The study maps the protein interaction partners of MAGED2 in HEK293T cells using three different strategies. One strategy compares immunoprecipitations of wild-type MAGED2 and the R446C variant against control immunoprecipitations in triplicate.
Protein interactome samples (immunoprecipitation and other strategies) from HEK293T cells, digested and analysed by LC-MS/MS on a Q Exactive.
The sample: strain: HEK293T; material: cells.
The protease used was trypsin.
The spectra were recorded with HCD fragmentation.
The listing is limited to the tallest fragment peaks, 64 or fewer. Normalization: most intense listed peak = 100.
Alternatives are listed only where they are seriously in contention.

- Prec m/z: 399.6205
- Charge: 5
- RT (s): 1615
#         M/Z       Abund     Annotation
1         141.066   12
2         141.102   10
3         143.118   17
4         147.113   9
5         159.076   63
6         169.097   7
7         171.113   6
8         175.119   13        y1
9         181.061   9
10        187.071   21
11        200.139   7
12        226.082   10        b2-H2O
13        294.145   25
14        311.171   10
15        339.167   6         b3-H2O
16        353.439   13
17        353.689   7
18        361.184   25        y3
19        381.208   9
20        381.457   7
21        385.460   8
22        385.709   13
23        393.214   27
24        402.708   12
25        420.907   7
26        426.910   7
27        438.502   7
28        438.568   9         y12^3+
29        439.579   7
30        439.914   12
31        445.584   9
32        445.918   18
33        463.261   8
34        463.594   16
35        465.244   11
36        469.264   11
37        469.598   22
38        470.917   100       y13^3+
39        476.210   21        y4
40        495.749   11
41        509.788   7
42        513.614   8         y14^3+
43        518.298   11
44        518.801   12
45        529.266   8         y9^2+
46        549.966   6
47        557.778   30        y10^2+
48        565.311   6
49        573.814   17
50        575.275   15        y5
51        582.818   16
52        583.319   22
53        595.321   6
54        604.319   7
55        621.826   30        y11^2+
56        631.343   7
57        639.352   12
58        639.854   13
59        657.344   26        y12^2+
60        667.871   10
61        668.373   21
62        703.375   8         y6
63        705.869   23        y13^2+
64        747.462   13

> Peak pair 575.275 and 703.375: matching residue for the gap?
The two peaks differ by 128.100; this matches lysine (K), residue mass 128.095.

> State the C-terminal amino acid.
It is arginine (R).

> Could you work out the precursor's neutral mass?
Take the m/z, subtract 1.00728, multiply what remains by 5, and you get 1993.066 Da.

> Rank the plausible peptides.
ENIVKPAKGPQEKVDGER
Confidence: high